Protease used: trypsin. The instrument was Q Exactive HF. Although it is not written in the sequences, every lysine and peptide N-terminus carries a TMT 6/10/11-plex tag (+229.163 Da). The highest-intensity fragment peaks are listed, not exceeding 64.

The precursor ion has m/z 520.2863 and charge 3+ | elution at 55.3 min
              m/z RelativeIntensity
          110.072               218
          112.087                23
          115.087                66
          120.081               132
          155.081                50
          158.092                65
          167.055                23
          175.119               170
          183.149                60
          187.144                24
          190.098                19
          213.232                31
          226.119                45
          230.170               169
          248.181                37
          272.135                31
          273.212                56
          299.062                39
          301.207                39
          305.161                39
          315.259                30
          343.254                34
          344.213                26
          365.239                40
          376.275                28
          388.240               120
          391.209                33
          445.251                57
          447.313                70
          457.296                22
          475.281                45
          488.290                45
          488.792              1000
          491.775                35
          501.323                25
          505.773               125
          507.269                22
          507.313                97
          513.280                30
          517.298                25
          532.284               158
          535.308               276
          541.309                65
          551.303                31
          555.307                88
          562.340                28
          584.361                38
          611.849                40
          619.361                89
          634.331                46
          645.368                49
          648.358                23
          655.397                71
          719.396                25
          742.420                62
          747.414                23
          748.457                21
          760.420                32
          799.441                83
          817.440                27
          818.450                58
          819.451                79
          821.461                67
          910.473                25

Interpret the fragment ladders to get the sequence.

The precursor sits at m/z 520.2863 with charge 3+, so the neutral mass is 1557.837 Da.

y ladder (C-terminus first), start = water + proton (19.018):
y1 175.119: +156.101 = R
y ion 445.251: +270.132 = perhaps N + R (order unknown)
y ion 532.284: +87.033 = S
y ion 645.368: +113.084 = L/I
y ion 742.420: +97.052 = P
y ion 799.441: +57.021 = G
MH+ exceeds the last y ion by 759.40, corresponding to unidentified residues

From a start of one proton (1.007), the b ions read from the N-terminal end:
b1 301.207: +300.200 = A with the terminal +229.16
b2 388.240: +87.033 = S
b3 535.308: +147.068 = F
b5 760.420: +225.112 = perhaps P + Q (order unknown)
b6 817.440: +57.020 = G

The steps fix ASF<gap 225.112>GPLS<gap 270.132>R, where a mass stands for residues that they leave open. Leu and Ile weigh the same, so both are written L.

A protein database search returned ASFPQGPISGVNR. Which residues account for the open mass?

- PQ: calculated 225.111, observed 225.112
- GVN: calculated 270.133, observed 270.132
Calculated mass 1557.847 Da; observed 1557.837 Da.

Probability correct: 0.99
Assigned peaks: immonium R-NH3 (112.087) | immonium F (120.081) | y1-NH3 (158.092) | y1 (175.119) | tag ion (230.170) | y2-NH3 (272.135) | a1 (273.212) | b1 (301.207) | b2 (388.240) | y11+++ (391.209) | y4 (445.251) | a3 (507.313) | b3-H2O (517.298) | y5 (532.284) | b3 (535.308) | y6 (645.368) | y7 (742.420) | b5 (760.420) | y8 (799.441) | b6 (817.440) | y9-NH3 (910.473)